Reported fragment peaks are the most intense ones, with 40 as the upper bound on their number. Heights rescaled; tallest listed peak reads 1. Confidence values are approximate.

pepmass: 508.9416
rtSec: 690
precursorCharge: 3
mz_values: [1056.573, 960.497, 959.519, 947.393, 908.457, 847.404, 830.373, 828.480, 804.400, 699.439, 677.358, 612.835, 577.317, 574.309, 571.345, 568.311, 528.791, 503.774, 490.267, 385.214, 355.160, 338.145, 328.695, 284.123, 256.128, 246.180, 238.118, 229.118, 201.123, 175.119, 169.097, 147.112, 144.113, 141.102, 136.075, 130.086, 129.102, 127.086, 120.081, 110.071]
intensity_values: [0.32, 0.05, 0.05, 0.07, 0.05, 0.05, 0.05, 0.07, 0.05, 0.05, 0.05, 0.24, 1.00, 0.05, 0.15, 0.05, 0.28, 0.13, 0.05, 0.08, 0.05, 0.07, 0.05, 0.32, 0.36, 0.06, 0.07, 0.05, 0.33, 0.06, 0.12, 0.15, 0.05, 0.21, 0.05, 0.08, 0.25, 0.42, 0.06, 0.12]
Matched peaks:
y1	147.112
y2	246.180
y5	571.345
y6	699.439
y7	828.480
y8	959.519
y9	1056.573
y9++	528.791
y10++	577.317
y10+++	385.214
y11++	612.835
y12++	677.358
y1-H2O	129.102
y1-NH3	130.086
y10-H2O++	568.311
b2-NH3	284.123
b3-NH3	355.160
a1	144.113
int(AP-CO)	141.102
int(AP)	169.097
int(EV-CO)	201.123
int(EV)	229.118
Call: K[Carbamyl]EAPPMEKPEVVK
Conf.: fair
Alternatives: [Carbamyl]-KEAPPMEKPEVVK - speculative
Positional isomers that this scan does not fully resolve.
Source protein: 40S ribosomal protein S15 (RPS15, A0A8C0NJG2) | Location: 71-83 | Protein's organism: Canis lupus

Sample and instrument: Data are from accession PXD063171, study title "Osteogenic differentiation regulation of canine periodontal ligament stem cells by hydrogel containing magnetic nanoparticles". In terms of species, the sample is from Canis lupus lupus. Conditions of this sample: material: periodontal ligament stem cells. Enzyme: trypsin. These spectra were measured on Q Exactive.